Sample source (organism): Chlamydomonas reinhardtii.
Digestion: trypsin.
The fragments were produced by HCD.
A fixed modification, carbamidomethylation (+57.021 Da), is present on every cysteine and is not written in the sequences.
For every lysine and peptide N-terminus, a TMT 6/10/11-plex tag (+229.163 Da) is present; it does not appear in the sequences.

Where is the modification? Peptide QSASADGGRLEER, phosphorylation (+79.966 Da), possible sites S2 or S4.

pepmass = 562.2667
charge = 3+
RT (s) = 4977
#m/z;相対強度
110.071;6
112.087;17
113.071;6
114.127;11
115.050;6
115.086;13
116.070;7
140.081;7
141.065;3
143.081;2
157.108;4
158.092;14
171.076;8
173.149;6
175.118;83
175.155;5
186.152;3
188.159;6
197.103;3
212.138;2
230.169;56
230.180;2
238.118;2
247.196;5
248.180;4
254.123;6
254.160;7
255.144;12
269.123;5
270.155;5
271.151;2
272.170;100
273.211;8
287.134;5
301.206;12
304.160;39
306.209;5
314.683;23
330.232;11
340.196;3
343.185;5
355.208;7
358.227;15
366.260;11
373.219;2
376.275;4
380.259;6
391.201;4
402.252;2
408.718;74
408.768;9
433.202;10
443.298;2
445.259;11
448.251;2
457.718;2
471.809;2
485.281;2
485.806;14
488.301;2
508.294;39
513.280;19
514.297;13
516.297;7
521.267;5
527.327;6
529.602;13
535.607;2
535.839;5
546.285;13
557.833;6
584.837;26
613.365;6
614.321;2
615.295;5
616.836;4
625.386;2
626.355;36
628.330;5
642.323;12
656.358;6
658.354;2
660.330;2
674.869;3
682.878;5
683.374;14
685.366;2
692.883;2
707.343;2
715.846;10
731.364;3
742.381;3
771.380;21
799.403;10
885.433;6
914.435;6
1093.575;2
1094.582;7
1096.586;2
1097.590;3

S4 accounts for b2 at 445.259 and b3 at 516.297, which S2 cannot do. The modification is placed on S4, which gives QSAS(ph)ADGGRLEER.

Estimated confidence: 0.99
Matched peaks: imm. R-NH3 at 112.087 | y1-H2O at 157.108 | y1-NH3 at 158.092 | y1 at 175.118 | tag ion at 230.169 | internal GGR at 271.151 | y2-NH3 at 287.134 | y2 at 304.160 | a1 at 330.232 | y5-NH3(2+) at 343.185 | b1 at 358.227 | y7(2+) at 408.718 | y3 at 433.202 | b2 at 445.259 | y8-NH3(2+) at 457.718 | a3 at 488.301 | b3 at 516.297 | b9-H3PO4(2+) at 521.267 | precursor-H3PO4(3+) at 529.602 | y4 at 546.285 | y12-H3PO4(2+) at 615.295 | b11-H3PO4(2+) at 642.323 | b5-H3PO4 at 656.358 | y5-NH3 at 685.366 | y6-NH3 at 742.381 | b6-H3PO4 at 771.380 | y7-NH3 at 799.403 | y8-NH3 at 914.435